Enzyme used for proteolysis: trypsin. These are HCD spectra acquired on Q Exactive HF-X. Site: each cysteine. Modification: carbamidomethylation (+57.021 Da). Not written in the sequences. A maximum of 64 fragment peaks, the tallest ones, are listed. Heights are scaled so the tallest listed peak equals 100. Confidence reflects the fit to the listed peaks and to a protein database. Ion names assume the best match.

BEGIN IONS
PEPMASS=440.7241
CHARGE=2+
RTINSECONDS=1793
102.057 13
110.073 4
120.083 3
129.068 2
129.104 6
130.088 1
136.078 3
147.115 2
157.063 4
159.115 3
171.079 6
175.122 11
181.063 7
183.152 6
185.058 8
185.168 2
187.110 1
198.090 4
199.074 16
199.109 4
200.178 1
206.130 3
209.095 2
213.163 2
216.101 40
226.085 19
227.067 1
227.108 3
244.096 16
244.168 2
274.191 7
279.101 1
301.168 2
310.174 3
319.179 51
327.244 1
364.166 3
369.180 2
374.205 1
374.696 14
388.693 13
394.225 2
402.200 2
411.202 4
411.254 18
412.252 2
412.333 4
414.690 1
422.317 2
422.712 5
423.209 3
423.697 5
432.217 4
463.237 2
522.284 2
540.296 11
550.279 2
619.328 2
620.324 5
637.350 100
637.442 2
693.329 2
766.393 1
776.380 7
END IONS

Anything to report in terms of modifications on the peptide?
Negative.

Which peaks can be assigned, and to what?
637.35 y5+
319.18 y5++
216.10 a2+
226.09 b2-H2O+
411.25 y3+
244.10 b2+
374.70 y6-H2O++
102.06 immonium E
175.12 y1+
540.30 y4+
274.19 y2+
620.32 y5-NH3+
110.07 immonium H
199.11 int EP-CO
227.11 int EP
310.17 y5-H2O++
364.17 int PEH
522.28 y4-H2O+
209.10 int EP-H2O
394.23 y3-NH3+
463.24 int PEHV
227.07 b2-NH3+
766.39 y6+

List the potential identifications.
NEPEHVR, probability 99%

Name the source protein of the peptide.
DEAD-box ATP-dependent RNA helicase CshA (cshA, A0AAW9JPV5, Carnobacterium maltaromaticum), residues 197 to 203.